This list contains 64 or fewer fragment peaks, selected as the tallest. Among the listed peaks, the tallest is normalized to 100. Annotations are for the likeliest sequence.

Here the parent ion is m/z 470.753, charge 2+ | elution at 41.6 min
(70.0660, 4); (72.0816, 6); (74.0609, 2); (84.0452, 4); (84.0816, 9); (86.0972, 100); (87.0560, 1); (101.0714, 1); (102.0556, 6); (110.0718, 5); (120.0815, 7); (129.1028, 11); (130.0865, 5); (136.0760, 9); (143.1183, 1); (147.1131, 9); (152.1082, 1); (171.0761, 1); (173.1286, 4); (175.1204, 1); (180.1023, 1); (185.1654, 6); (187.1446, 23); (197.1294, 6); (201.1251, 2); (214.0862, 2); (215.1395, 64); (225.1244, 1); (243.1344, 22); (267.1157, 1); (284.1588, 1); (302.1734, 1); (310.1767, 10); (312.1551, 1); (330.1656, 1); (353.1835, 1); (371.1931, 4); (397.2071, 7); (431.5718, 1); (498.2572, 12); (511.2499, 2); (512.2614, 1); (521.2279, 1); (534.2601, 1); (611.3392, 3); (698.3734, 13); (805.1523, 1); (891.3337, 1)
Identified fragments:
immonium T 74.0609
immonium E-18 84.0452
immonium K-17 84.0816
immonium L/I 86.0972
immonium E 102.0556
y1-18 129.1028
y1-17 130.0865
immonium Y 136.0760
y1 147.1131
internal SL-28 173.1286
internal SL 201.1251
a2 215.1395
b2-18 225.1244
b2 243.1344
a3 302.1734
y2 310.1767
b3-18 312.1551
b3 330.1656
y3 397.2071
y4 498.2572
y5 611.3392
y6 698.3734
Plausible peptides:
1. LESLTSYK | 0.99
Chemical formula: C42H69N9O15; Monoisotopic mass: 939.4913 Da; Backbone bonds with an ion: 6 of 7; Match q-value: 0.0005; Source protein: Flagellar motor switch protein FliG (fliG, O25119); Protein positions: 195-202; Observed mass: 939.491 Da

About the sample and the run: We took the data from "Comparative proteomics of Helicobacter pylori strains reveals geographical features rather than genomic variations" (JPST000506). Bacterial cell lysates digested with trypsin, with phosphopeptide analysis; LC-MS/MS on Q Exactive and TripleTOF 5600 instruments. Conditions of this sample: organism: Helicobacter pylori. Cleaved with trypsin.